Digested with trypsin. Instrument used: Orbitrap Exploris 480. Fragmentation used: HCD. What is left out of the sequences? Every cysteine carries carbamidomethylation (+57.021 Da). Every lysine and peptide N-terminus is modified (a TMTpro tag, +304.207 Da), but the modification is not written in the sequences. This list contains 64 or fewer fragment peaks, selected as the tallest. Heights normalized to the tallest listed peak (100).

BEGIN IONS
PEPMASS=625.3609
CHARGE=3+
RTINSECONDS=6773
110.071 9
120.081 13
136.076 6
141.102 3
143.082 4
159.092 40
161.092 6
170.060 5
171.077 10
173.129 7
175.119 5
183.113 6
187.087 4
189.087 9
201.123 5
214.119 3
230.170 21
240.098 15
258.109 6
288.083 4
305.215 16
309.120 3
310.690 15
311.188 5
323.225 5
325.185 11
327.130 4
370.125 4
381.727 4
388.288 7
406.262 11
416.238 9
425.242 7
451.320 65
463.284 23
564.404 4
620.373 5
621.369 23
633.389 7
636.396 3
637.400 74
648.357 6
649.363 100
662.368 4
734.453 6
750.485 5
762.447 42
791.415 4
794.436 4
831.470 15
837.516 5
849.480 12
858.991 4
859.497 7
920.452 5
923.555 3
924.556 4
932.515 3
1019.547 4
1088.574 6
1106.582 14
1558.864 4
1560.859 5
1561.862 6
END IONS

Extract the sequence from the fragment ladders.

Precursor: m/z 625.3609; charge: 3+; neutral mass: 1873.061 Da.

We read the y series from the C-terminus, starting from water plus a proton (19.018):
y1 451.320: +432.302 = K(+304.21)
y2 637.400: +186.080 = W
y3 750.485: +113.085 = L/I
y4 837.516: +87.031 = S
y5 924.556: +87.040 = S
Delta (MH+ - last y): 949.51 = an unassigned stretch

Take a proton (1.007) as the start and read the b series from the N-terminus:
b1 406.262: +405.255 = T with the terminal +304.21
b2 463.284: +57.022 = G
b3 649.363: +186.079 = W
b4 762.447: +113.084 = L/I
b5 849.480: +87.033 = S

Joining the ladders at b 849.480 and y 924.556: 101.04 = T

The matching peptide is TGWISTSSIWK; 1873.059 Da is its calculated mass. These steps cannot tell L from I.

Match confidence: 0.99
Fragment annotation: y1 451.320, y2 637.400, y3 750.485, y4 837.516, y5 924.556, b1 406.262, b2 463.284, b3 649.363, b4 762.447, b5 849.480, y2-NH3 620.373, y2-NH3^2 310.690, b5-H2O 831.470, b6-H2O 932.515, b7-H2O 1019.547, b8-H2O 1106.582, a3 621.369, a4 734.453, int. ST-CO 161.092, int. ST-H2O 171.077, int. IS-CO 173.129, int. IS-H2O 183.113, int. ST 189.087, int. IS 201.123, imm. W 159.092, whole tag 305.215